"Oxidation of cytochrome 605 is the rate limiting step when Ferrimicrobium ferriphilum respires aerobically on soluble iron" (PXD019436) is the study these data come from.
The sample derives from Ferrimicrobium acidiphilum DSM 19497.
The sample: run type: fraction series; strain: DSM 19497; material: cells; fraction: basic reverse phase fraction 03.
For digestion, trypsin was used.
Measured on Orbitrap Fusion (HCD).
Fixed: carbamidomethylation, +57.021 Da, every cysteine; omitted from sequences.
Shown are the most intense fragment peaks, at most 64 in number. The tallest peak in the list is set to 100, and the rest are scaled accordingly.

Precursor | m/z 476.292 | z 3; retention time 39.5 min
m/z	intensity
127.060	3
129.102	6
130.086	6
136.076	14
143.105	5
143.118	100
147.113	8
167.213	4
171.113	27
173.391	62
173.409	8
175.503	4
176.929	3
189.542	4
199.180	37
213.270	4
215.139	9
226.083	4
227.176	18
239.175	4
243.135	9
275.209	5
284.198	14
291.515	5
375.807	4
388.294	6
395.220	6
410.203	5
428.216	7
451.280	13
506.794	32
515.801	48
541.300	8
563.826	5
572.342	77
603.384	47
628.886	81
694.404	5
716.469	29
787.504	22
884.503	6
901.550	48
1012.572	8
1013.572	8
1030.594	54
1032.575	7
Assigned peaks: [(147.113, "y1"), (275.209, "y2"), (388.294, "y3"), (603.384, "y5"), (716.469, "y6"), (787.504, "y7"), (901.550, "y8"), (451.280, "y8(2+)"), (1030.594, "y9"), (515.801, "y9(2+)"), (572.342, "y10(2+)"), (628.886, "y11(2+)"), (171.113, "b2"), (284.198, "b3"), (129.102, "y1-H2O"), (130.086, "y1-NH3"), (1013.572, "y9-NH3"), (506.794, "y9-H2O(2+)"), (563.826, "y10-NH3(2+)"), (143.118, "a2"), (199.180, "internal LL-CO"), (215.139, "internal LE-CO"), (227.176, "internal LL"), (243.135, "internal LE"), (428.216, "internal LENA")]
Candidates, best first:
  GLLLENALSQLKK 99%
Modified residues: none
Formula: C64H115N17O19
Intensity explained: 81%
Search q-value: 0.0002
Residues whose order the peaks leave open: G1-L2, S9-Q10